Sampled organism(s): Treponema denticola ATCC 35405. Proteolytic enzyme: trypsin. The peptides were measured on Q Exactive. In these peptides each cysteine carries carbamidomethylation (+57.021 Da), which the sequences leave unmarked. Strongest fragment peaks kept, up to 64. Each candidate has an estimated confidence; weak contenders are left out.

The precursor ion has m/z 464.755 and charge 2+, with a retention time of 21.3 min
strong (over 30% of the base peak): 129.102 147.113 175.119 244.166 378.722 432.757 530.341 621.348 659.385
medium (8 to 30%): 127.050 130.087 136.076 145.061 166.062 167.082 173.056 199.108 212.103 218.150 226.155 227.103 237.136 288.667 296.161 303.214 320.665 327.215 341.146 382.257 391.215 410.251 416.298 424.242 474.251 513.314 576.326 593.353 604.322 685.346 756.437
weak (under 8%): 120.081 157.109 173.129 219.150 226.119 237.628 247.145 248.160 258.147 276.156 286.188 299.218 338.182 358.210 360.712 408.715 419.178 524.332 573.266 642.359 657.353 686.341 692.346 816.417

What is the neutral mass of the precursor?
927.495 Da [(m/z − 1.00728) × 2].

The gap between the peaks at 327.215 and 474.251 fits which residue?
The observed gap, 147.036, agrees with the residue mass of methionine (M) with oxidation, 147.035.

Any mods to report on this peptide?
Yes; oxidation on M4.

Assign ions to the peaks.
129.102 is y1-H2O, 130.087 is y1-NH3, 147.113 is y1, 226.155 is y2-H2O, 237.628 is b4++, 244.166 is y2, 299.218 is a3, 327.215 is b3, 358.210 is y3, 410.251 is b4-CH4SO, 432.757 is precursor-CH4SO++, 474.251 is b4, 621.348 is b6-CH4SO, 657.353 is a6, 685.346 is b6

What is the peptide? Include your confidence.
RGLM[Oxidation]PNPK - very high

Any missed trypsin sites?
Yes: after R1 (1 in all).

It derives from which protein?
Large ribosomal subunit protein uL1 (rplA, Q73JJ4), residues 130 to 137.

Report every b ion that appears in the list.
b3, b4 and b6.